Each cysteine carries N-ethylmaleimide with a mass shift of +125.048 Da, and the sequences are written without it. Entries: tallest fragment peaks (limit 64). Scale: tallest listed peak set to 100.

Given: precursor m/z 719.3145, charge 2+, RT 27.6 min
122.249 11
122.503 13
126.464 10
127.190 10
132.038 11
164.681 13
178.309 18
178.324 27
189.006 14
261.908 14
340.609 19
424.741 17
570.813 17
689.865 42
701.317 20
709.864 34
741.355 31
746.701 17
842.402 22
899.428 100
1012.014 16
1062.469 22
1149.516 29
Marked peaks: [(741.36, "y7"), (842.40, "y8"), (899.43, "y9"), (1062.47, "y10"), (1149.52, "y11")]
Candidates, best first:
1. GSGSSYGTGTSFSSR - 90%
Chemical formula: C58H88N18O25
Matched intensity: 39%
Backbone bonds with an ion: 5 of 14
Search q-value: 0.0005
Neutral mass: 1436.614 Da

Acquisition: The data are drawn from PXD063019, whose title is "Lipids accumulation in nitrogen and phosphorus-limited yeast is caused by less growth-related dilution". Species in the dataset: Yarrowia lipolytica and Rhodotorula toruloides. Enzymatic digestion was performed using trypsin. Fragmentation | HCD.